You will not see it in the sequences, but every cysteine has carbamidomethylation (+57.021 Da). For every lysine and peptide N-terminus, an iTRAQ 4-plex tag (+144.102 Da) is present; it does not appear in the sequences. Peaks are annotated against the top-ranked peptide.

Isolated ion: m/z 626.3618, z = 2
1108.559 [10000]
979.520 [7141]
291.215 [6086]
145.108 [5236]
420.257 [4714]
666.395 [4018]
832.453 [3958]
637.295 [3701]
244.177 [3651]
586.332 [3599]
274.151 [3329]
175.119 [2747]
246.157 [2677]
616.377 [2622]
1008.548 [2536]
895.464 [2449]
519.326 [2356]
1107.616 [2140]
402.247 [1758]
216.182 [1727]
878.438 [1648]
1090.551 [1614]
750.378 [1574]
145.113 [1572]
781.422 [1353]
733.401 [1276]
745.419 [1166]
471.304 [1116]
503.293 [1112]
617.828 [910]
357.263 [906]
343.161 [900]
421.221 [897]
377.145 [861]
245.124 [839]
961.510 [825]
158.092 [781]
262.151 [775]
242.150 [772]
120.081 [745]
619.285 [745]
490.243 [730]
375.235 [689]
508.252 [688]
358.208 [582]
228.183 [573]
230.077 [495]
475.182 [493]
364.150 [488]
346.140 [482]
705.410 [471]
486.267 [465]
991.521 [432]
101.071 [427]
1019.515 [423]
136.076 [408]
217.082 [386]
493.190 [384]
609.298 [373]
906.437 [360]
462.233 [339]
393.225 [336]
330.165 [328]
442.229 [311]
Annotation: 291.22 (y1 +K), 420.26 (y2 +E), 519.33 (y3 +V), 666.40 (y4 +F), 781.42 (y5 +D), 895.46 (y6 +N), 1008.55 (y7 +I), 244.18 (b1 +V), 357.26 (b2 +I), 471.30 (b3 +N), 586.33 (b4 +D), 733.40 (b5 +F), 961.51 (b7 +VE), 402.25 (y2-H2O), 878.44 (y6-NH3), 991.52 (y7-NH3), 216.18 (a1), 705.41 (a5), 230.08 (internal ND), 343.16 (internal IND), 377.15 (internal NDF), 120.08 (immonium F), 145.11 (whole tag)
Best match: VINDFVEK 99%
Formula: C52[13C]6H94N12[15N]2O16
Monoisotopic mass: 1250.7114 Da
Share of listed intensity explained: 45%
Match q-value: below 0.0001

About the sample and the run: Taxonomy: Mus musculus. Proteins were proteolysed with trypsin. Analysis was carried out on Q Exactive.